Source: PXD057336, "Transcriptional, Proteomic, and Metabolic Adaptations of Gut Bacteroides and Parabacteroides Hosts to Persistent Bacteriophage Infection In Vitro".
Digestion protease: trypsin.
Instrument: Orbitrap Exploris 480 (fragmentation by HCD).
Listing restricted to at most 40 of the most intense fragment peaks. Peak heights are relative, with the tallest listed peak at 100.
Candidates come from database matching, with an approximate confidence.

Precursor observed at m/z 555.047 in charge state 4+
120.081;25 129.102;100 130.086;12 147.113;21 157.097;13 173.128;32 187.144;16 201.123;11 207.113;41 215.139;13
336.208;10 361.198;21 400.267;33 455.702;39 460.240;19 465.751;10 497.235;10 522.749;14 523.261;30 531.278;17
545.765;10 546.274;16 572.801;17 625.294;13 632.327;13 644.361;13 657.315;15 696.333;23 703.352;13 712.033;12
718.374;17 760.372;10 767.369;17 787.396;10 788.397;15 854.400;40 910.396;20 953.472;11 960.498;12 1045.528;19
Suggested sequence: ITVSKDNTTIVN[+0.9840]GAGDKQNIK (confidence 0.90)
Formula: C93H161N27O35
Calculated monoisotopic mass: 2216.1648 Da
Explained intensity: 32%
Cleavages seen: 7 of 20
Protein match: Chaperonin GroEL (groL, A0A139LU47)
Position in protein: 323-343
Taxon: Bacteroides intestinalis
Measured neutral mass: 2216.159 Da
Residues whose order the peaks leave open: I1-T2, V3-D6, N7-T9, G13-I20
Fragment ions:
y1-H2O+: 129.102
y1-NH3+: 130.086
y1+: 147.113
a2+: 187.144
b2+: 215.139
y9++: 465.751
y10++: 523.261
y11++: 572.801
b6+: 644.361
b9+: 960.498
y10+: 1045.528